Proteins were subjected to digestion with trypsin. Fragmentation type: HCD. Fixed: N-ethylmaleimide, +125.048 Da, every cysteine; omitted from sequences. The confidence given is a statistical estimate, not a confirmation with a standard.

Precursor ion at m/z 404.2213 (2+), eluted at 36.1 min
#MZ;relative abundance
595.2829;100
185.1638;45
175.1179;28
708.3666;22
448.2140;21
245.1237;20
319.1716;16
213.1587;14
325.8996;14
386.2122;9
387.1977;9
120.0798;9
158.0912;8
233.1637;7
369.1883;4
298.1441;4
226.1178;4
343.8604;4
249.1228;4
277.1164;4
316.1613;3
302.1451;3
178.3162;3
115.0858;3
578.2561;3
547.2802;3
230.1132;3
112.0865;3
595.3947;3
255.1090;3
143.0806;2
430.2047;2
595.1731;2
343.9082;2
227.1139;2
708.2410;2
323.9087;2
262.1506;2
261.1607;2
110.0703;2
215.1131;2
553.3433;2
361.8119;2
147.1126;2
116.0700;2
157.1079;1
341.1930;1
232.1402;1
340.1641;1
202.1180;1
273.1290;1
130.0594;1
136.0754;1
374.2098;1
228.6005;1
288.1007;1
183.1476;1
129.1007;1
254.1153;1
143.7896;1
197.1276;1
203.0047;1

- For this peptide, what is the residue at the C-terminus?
  The residue is arginine (R).

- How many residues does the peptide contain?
  7 residues in total.

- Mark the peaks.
  175.1179  y1
232.1402  y2
319.1716  y3
448.2140  y4
595.2829  y5
298.1441  y5^2
708.3666  y6
213.1587  b2
157.1079  y1-18
158.0912  y1-17
215.1131  y2-17
302.1451  y3-17
430.2047  y4-18
578.2561  y5-17
185.1638  a2
233.1637  internal-LF-28
249.1228  internal-FE-28
261.1607  internal-LF
277.1164  internal-FE
112.0865  R-17 immonium
120.0798  F immonium

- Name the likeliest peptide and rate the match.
  VLFESGR
Confidence: 0.99